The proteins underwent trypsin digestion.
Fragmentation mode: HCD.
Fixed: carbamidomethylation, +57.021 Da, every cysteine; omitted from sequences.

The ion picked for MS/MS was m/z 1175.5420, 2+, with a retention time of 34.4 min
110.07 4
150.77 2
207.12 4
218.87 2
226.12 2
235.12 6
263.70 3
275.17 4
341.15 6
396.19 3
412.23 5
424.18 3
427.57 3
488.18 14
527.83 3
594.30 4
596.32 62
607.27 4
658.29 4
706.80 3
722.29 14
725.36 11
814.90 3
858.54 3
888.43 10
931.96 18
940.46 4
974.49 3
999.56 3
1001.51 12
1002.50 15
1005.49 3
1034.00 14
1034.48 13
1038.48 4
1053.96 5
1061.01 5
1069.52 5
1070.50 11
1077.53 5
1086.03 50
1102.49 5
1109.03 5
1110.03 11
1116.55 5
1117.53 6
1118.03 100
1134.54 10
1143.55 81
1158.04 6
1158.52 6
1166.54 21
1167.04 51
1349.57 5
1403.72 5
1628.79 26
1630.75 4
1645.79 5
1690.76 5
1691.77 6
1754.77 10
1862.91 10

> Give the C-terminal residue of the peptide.
Lysine [K].

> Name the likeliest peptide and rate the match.
DPAGM(+15.99)PHPETGKDLYEPSHGAK 0.99

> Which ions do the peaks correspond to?
y21(2+) (1118.03) | p-64(2+) (1143.55) | y6 (596.32) | p-17(2+) (1167.04) | y21-64(2+) (1086.03) | y15 (1628.79) | p-18(2+) (1166.54) | y17(2+) (931.96) | b7 (722.29) | b5 (488.18) | y19(2+) (1034.00) | y9 (1001.51) | y7 (725.36) | y17 (1862.91) | b16 (1754.77) | y8 (888.43) | internal PH (235.12) | b4 (341.15) | y10 (1116.55) | b21(2+) (1102.49) | y20(2+) (1069.52) | y21-18(2+) (1109.03) | y4 (412.23) | b13 (1349.57) | b7-64 (658.29) | internal PH-28 (207.12) | internal PAGM(+15.99)PH (607.27) | y3 (275.17) | imm. H (110.07) | y18(2+) (1005.49) | y15(2+) (814.90) | b5-64 (424.18) | internal PAG (226.12)

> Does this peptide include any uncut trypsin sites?
1 (after K12).